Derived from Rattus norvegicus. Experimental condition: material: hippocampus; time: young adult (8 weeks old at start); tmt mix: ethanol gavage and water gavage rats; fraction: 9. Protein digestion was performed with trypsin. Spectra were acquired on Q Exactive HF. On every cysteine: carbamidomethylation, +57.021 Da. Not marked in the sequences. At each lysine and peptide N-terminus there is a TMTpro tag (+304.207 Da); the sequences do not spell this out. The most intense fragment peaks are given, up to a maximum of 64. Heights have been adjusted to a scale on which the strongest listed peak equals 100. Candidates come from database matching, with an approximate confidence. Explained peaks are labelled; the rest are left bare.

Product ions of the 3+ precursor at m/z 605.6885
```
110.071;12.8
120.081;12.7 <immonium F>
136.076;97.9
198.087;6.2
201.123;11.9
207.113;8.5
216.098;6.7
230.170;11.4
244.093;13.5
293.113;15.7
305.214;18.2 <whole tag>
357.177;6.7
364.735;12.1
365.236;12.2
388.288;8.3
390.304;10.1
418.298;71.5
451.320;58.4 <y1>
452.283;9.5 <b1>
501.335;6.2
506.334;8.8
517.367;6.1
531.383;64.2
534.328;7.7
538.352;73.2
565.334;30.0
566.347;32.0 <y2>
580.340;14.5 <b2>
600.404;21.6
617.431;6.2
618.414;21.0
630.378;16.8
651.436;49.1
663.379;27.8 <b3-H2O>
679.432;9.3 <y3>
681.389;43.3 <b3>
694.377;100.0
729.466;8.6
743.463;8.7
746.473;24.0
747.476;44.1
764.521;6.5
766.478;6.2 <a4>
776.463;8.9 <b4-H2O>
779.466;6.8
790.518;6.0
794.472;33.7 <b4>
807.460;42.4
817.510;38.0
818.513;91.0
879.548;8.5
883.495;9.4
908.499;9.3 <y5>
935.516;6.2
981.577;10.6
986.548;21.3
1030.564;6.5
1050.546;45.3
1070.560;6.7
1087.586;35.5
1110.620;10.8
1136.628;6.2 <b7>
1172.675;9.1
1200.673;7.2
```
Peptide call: FQTLINDLDK
Certainty: 99%
Modifications: only the fixed ones | Elemental formula: C70[13C]14H137N15[15N]4O24 | Monoisotopic mass: 1814.0435 Da | Precursor mass error: +0.1 ppm | Share of listed intensity explained: 20% | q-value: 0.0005 | Protein match: Disheveled-associated activator of morphogenesis 1 (Daam1, A0A8I6GM04) | Position in protein: 257-266 | Organism: Rattus norvegicus | Residues the ladder does not order: N6-D7